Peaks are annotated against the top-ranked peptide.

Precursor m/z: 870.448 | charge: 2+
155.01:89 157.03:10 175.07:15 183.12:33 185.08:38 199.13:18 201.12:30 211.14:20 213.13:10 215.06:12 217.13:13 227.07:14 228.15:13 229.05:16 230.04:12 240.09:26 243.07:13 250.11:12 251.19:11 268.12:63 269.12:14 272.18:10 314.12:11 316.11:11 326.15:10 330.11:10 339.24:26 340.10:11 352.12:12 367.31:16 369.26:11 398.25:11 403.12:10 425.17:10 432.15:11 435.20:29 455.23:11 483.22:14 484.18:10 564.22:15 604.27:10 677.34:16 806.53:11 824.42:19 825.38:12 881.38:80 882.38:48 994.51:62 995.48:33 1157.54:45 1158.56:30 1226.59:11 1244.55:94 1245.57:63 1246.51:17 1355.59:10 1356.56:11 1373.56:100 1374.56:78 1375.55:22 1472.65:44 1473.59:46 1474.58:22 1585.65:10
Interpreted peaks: 155.01 -> b2, 185.08 -> y1, 240.09 -> a3, 250.11 -> b3-H2O, 268.12 -> b3, 330.11 -> y2-H2O, 339.24 -> a4, 367.31 -> b4, 435.20 -> y3, 564.22 -> y4, 677.34 -> y5, 824.42 -> y6, 825.38 -> y6 iso1, 881.38 -> y7, 882.38 -> y7 iso1, 994.51 -> y8, 995.48 -> y8 iso1, 1157.54 -> y9, 1226.59 -> y10-H2O, 1244.55 -> y10, 1245.57 -> y10 iso1, 1355.59 -> y11-H2O, 1356.56 -> y11-NH3, 1373.56 -> y11, 1374.56 -> y11 iso1, 1472.65 -> y12, 1473.59 -> y12 iso1, 1585.65 -> y13
Likeliest peptide: GPIVESYIGFIESYR[Label:13C(6)15N(4)]
How sure: 99%
Formula: C75[13C]6H120N14[15N]4O24; Calculated monoisotopic mass: 1738.8806 Da; Cleavages seen: 12 of 14; Protein: Dipeptidyl peptidase 3 (DPP3, Q9NY33); Position in protein: 305-319; Protein's organism: Homo sapiens; Measured neutral mass: 1738.881 Da

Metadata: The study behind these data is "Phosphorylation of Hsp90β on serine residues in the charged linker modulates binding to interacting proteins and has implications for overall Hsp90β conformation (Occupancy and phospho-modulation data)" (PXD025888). This sample is of Homo sapiens origin. Spectrometer: Orbitrap Fusion. Fragment masses are of low resolution, good to about 0.5 m/z.